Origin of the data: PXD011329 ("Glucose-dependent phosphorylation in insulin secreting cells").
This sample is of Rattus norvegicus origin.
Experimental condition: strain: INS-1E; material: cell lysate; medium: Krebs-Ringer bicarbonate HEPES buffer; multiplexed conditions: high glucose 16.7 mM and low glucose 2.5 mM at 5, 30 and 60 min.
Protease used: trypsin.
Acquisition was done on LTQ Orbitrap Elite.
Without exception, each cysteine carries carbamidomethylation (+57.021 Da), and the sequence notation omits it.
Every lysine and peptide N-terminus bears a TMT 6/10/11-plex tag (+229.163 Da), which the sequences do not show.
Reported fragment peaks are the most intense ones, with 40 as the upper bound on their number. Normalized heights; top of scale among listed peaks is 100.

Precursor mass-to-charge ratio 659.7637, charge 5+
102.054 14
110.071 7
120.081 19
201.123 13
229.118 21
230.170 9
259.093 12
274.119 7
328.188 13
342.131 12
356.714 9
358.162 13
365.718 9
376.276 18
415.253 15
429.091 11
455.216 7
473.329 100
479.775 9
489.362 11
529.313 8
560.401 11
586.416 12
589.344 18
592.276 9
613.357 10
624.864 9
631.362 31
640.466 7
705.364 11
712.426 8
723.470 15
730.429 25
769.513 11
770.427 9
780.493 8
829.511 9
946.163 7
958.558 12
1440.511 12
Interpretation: AAGTTVVEVEEIVDIGSFAPEDIHIPK, 90%
Modified residues: only the fixed ones
Formula: C143[13C]8H242N32[15N]2O47
Theoretical neutral mass: 3293.7801 Da
Precursor error: +0.6 ppm
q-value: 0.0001
Source protein: Succinyl-CoA:3-ketoacid coenzyme A transferase 1, mitochondrial (Oxct1, B2GV06)
Organism: Rattus norvegicus
Peaks accounted for: 473.329 y2, 631.362 b5, 730.429 b6, 229.118 internal-VE, 120.081 F immonium, 589.344 y8^2, 376.276 y1, 723.470 y4, 102.054 E immonium, 201.123 internal-TV, 328.188 internal-VVE, 358.162 internal-EVE, 958.558 b8, 259.093 internal-EE, 586.416 y3, 342.131 internal-PED, 613.357 b5-H2O, 770.427 y12^2, 592.276 internal-PEDIH, 829.511 b7, 230.170 cleaved tag, 624.864 y9^2, 712.426 b6-H2O, 455.216 internal-PEDI, 110.071 H immonium